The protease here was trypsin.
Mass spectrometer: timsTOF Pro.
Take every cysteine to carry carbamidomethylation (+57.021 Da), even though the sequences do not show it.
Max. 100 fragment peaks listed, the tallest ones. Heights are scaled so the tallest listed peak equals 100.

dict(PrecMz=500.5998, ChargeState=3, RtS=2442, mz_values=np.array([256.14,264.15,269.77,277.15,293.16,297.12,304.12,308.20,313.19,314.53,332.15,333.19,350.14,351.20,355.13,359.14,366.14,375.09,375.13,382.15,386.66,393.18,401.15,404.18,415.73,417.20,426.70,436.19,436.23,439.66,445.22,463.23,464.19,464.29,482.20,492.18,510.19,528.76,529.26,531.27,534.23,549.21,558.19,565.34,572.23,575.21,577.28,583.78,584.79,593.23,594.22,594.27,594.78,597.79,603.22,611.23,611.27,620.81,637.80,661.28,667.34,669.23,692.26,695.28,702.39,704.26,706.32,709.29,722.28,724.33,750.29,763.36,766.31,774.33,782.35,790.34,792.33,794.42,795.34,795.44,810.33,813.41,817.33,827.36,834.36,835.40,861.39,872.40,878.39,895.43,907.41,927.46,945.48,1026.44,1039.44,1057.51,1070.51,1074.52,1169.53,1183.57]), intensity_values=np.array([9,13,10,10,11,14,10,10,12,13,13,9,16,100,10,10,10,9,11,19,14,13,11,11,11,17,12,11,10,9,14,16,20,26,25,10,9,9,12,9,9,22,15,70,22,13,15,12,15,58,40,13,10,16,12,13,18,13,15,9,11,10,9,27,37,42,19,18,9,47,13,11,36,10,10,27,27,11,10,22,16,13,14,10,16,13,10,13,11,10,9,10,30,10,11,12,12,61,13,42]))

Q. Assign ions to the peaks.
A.
y3 351.20
y4 464.29
y5 565.34
y6 702.39
y7++ 415.73
y8 945.48
y9 1074.52
y7-NH3 813.41
y8-H2O 927.46
y9-NH3 1057.51
y9-H2O++ 528.76
y9-NH3++ 529.26
DQHT internal 482.20
EDQH internal 510.19

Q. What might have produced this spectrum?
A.
1) LLAQEDQHTIFGK - 0.99

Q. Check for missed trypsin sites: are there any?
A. Zero.

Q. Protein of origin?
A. Apolipoprotein M (LOC110488797, A0A8C7W580, Oncorhynchus mykiss), residues 31 to 43; it is shared, with other genes numbering 1.